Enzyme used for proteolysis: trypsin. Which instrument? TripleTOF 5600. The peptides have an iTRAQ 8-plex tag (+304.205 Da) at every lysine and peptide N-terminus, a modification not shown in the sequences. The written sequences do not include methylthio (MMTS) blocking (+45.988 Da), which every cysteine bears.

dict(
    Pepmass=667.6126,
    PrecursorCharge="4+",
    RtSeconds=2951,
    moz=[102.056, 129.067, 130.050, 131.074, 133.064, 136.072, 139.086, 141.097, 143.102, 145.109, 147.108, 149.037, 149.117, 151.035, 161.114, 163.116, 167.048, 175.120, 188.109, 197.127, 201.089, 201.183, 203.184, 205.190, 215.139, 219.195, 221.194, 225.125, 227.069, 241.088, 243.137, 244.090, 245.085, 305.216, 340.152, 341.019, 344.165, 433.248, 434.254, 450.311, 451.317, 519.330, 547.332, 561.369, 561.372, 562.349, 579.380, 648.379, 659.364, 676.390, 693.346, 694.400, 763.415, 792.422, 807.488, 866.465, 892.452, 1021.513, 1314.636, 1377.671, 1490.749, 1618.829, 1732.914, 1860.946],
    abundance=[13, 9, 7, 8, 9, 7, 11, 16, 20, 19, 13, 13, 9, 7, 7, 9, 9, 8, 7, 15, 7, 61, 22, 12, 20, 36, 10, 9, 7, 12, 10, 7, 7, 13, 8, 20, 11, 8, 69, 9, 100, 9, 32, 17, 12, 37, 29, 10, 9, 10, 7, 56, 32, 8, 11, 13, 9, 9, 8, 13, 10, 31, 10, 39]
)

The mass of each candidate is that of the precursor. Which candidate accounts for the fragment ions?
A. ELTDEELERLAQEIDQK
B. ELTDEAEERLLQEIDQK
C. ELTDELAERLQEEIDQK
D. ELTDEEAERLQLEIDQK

Option D. The counts of b and y ions that match are 12 for A, 13 for B, 11 for C and 15 for D.

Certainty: secure, 99%
Peak assignments: y1 +K = 451.317; y2 +Q = 579.380; y3 +D = 694.400; y4 +I = 807.488; b1 +E = 434.254; b2 +L = 547.332; b3 +T = 648.379; b4 +D = 763.415; b5 +E = 892.452; b6 +E = 1021.513; b9 +AER = 1377.671; b10 +L = 1490.749; b11 +Q = 1618.829; b12++ +L = 866.465; b13 +E = 1860.946; y2-NH3 = 562.349; y3-H2O = 676.390; internal-LT-H2O = 197.127; internal-LT = 215.139; internal-DQ = 244.090; Imm-E = 102.056